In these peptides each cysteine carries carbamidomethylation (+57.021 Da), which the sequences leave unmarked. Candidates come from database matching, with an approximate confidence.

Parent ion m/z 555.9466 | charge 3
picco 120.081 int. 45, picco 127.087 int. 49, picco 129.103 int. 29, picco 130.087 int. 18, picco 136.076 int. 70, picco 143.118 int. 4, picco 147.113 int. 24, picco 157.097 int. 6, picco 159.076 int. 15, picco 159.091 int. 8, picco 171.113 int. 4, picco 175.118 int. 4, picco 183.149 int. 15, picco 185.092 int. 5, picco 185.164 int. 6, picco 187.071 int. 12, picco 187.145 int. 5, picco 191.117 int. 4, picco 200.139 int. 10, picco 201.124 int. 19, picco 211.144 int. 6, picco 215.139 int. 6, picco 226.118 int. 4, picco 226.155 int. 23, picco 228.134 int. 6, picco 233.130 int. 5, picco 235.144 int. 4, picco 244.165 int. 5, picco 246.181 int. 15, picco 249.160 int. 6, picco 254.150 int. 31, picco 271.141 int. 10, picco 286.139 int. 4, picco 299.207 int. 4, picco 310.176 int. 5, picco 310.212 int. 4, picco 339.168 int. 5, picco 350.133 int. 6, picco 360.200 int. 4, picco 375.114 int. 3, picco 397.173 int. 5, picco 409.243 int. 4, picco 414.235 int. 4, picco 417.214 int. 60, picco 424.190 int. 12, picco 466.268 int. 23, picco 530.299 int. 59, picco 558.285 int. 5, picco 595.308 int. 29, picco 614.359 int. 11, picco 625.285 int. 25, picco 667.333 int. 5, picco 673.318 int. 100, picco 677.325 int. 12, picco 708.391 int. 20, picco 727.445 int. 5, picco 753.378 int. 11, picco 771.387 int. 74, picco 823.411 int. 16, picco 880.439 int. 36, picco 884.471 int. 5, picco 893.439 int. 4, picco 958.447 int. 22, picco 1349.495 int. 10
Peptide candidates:
1) KAVDSGDLGDLEGYVK (confidence 99%)
PTMs: none; Molecular formula: C72H116N18O27; Theoretical neutral mass: 1664.8257 Da; Share of listed intensity explained: 42%; Backbone bonds with an ion: 13 of 15; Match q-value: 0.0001; Protein match: Apolipoprotein/apolipophorin (BJF96_g5658, A0A2J8C1J6); Protein positions: 312-327; Taxon: Verticillium dahliae
Matched peaks: y1 = 147.113 | y2 = 246.181 | y3 = 409.243 | y4 = 466.268 | y5 = 595.308 | y6 = 708.391 | y7 = 823.411 | y8 = 880.439 | b2 = 200.139 | b3 = 299.207 | b4 = 414.235 | b6 = 558.285 | b7 = 673.318 | b10 = 958.447 | y1-H2O = 129.103 | y1-NH3 = 130.087 | internal-AVD = 286.139 | internal-EGY = 350.133 | internal-DSGD = 375.114 | Y immonium = 136.076

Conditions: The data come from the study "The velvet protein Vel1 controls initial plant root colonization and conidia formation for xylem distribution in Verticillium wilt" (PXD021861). Derived from Verticillium dahliae JR2. The sample: strain: JR2; material: mycelium; medium: potato dextrose medium; time: 72 h growth; extract: GFP-Trap affinity pull-down. The proteins had been digested by trypsin. The peptides were measured on Q Exactive HF. Multiply charged fragments may be listed at their singly charged m/z, since the data were charge-deconvoluted.